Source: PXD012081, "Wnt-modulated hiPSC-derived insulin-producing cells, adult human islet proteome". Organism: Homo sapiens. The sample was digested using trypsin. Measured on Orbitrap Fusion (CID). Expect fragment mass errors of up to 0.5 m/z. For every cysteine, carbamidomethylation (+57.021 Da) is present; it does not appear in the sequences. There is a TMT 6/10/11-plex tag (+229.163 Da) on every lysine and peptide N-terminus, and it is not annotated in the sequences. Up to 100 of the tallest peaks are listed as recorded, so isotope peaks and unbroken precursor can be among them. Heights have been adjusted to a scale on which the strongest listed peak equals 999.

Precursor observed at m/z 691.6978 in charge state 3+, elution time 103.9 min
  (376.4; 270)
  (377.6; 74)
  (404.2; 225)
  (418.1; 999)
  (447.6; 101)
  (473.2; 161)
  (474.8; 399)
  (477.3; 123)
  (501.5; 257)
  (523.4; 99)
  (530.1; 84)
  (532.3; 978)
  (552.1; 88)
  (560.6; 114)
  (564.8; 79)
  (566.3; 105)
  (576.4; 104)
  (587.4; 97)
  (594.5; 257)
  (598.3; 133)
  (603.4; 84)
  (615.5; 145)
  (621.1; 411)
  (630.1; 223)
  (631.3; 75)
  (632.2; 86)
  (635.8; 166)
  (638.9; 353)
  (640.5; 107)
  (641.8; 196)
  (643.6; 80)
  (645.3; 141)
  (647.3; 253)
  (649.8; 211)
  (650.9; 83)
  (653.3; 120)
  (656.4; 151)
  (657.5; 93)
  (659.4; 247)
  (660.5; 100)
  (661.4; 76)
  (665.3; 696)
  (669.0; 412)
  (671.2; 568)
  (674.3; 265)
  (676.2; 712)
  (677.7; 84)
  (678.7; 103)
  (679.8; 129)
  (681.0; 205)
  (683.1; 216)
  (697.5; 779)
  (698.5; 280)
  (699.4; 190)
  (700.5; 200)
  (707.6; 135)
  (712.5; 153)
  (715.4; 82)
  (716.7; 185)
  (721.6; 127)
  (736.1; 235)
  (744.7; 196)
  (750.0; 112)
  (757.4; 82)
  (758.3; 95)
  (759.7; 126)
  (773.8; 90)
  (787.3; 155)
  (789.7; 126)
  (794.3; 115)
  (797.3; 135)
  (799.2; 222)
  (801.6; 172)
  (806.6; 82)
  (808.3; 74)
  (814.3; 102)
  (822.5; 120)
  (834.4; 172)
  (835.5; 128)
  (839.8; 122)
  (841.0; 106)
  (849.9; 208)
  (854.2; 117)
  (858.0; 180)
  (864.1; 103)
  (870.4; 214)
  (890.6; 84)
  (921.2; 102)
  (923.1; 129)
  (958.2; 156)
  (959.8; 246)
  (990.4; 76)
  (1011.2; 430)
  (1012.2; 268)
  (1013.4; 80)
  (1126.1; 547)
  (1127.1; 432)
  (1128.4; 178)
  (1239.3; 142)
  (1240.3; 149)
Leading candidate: TGLPVHIN[Deamidated]GCFAVTSNR, fairly high
PTMs: deamidation on N8
Calculated mass: 2072.0676 Da
Mass error: +1.9 ppm
Share of listed intensity explained: 22%
Backbone bonds with an ion: 9 of 16
Protein: Sacsin (SACS, Q9NZJ4)
Neutral mass: 2072.072 Da
Order taken from the database: T1-P4, I7-N8, T14-R17
Ions assigned: 418.1 b_6²⁺ | 477.3 y_4 | 532.3 b_8²⁺ | 560.6 b_9²⁺ | 576.4 y_5 | 598.3 b_4 | 640.5 b_10²⁺ | 647.3 y_6 | 697.5 b_5 | 698.5 b_5+i | 794.3 y_7 | 799.2 b_13²⁺ | 834.4 b_6 or y_15-H2O²⁺